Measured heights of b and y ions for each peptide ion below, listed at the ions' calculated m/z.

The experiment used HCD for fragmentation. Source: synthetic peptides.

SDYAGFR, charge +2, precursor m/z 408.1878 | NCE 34
175.119 46 y1
203.066 22 b2
307.158 1 y5(2+)
322.187 5 y2
366.130 4 b3
379.209 63 y3
450.246 100 y4
613.309 75 y5
728.336 13 y6

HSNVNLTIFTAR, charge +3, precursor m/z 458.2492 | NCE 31
175.119 20 y1
219.608 2 b4(2+)
225.098 9 b2
246.156 6 y2
247.640 4 y4(2+)
276.630 11 b5(2+)
304.182 4 y5(2+)
333.172 6 b6(2+)
339.141 20 b3
347.204 24 y3
354.706 1 y6(2+)
383.696 5 b7(2+)
411.248 1 y7(2+)
438.210 23 b4
440.238 10 b8(2+)
494.272 100 y4
552.253 45 b5
607.356 49 y5
665.337 17 b6
708.404 30 y6
766.384 7 b7
821.488 3 y7
879.468 3 b8
935.531 1 y8
1026.537 1 b9

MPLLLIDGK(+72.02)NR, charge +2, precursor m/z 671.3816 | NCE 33
175.119 19 y1
229.101 10 b2
289.162 4 y2
342.185 70 b3
455.269 26 b4
489.278 2 y3
546.299 60 y4
568.353 7 b5
605.861 5 y10(2+)
661.326 60 y5
774.410 86 y6
887.495 100 y7
1000.579 66 y8
1113.663 36 y9
1210.715 13 y10

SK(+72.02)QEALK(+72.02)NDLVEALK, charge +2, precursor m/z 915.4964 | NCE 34
147.113 27 y1
260.197 17 y2
288.155 100 b2
331.234 28 y3
416.214 46 b3
460.277 54 y4
545.257 23 b4
559.345 26 y5
616.294 17 b5
672.429 19 y6
729.378 10 b6
787.456 17 y7
901.499 63 y8
929.494 5 b7
1101.615 84 y9
1158.564 3 b9
1214.699 59 y10
1285.736 54 y11
1414.779 42 y12
1542.837 26 y13